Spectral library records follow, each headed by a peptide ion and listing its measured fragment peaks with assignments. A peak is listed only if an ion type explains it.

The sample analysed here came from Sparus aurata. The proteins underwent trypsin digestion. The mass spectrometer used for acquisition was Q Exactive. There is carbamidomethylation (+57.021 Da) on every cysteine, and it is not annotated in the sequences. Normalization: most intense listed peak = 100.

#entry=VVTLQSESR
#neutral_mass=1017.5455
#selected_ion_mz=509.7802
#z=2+
#mz;Abundance;label
72.081;100;Imm-V
74.060;27;Imm-T
84.045;20;Imm-E-H2O
86.097;67;Imm-L/I
101.071;24;Imm-Q
102.055;13;Imm-E
112.087;5;Imm-R-NH3
158.092;4;y1-NH3
171.148;74;a2
173.128;17;int(VT-CO)
175.118;22;y1
187.143;28;int(TL-CO)
189.086;8;int(SE-CO)
197.127;7;int(TL-H2O)
199.143;35;b2
201.122;10;int(VT)
215.138;16;int(TL)
217.081;3;int(SE)
242.149;5;int(LQ)
262.150;11;y2
282.180;8;b3-H2O
294.639;3;y5-H2O++
300.190;11;b3
451.237;4;y8-H2O++
478.223;19;y4
500.771;4;precursor-H2O++
588.271;4;y5-H2O
589.253;5;y5-NH3
606.281;26;y5
719.364;16;y6
820.410;51;y7
919.478;3;y8
Probability: 99%

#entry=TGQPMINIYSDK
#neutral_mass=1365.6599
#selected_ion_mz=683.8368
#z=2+
#mz;Abundance;label
101.071;100;Imm-Q
104.053;3;Imm-M
129.102;6;y1-H2O
130.086;3;y1-NH3
131.081;11;a2
136.075;5;Imm-Y
141.065;3;b2-H2O
147.112;8;y1
158.092;2;int(GQ-CO)
159.076;33;b2
186.086;9;int(GQ)
200.138;3;int(IN-CO)
201.105;13;int(PM-CO)
228.133;9;int(IN)
229.099;16;int(PM)
259.139;7;a3
262.138;5;y2
269.123;3;b3-H2O
287.133;22;b3
341.216;3;int(INI)
342.183;8;int(PMI)
349.170;13;y3
359.173;3;int(MIN)
391.195;3;int(NIY)
456.225;18;int(PMIN)
494.222;2;y4-H2O
512.233;23;y4
540.771;17;y9++
569.308;13;int(PMINI)
595.794;11;y10-H2O++
625.316;10;y5
722.334;3;y6-NH3
732.371;5;int(PMINIY)
739.358;25;y6
852.441;20;y7
983.480;13;y8
1062.520;3;y9-H2O
1063.517;3;y9-H2O M+1
1080.533;78;y9
Probability: 99%

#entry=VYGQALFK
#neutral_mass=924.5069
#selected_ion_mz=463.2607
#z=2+
#mz;Abundance;label
72.081;100;Imm-V
84.045;9;Imm-Q-NH3
84.081;16;Imm-K-NH3
86.097;67;Imm-L/I
101.071;7;Imm-Q
120.080;36;Imm-F
129.102;21;y1-H2O
130.086;12;y1-NH3
136.075;69;Imm-Y
147.112;21;y1
158.092;3;int(GQ-CO)
186.086;5;int(GQ)
235.143;32;a2
257.123;13;int(GQA)
263.138;4;b2
294.180;18;y2
370.207;4;int(GQAL)
407.263;5;y3
478.300;4;y4
663.378;18;y6
826.440;7;y7
Probability: 99%

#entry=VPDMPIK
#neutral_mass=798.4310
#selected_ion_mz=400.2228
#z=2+
#mz;Abundance;label
70.065;60;Imm-P
72.081;100;Imm-V
84.081;15;Imm-K-NH3
86.096;40;Imm-L/I
88.039;3;Imm-D
101.107;1;Imm-K
104.053;2;Imm-M
129.102;19;y1-H2O
130.085;15;y1-NH3
147.112;26;y1
169.132;6;a2
183.148;6;int(PI-CO)
185.091;4;int(PD-CO)
197.127;5;b2
211.143;5;int(PI)
213.085;13;int(PD)
229.099;1;int(MP)
247.073;1;int(DM)
260.195;5;y2
312.153;1;b3
339.237;1;y3-H2O
342.182;2;int(MPI)
344.125;11;int(PDM)
350.686;52;y6++
357.247;22;y3
441.177;6;int(PDMP)
488.287;14;y4
554.260;3;int(PDMPI)
603.313;13;y5
700.364;16;y6
Probability: 99%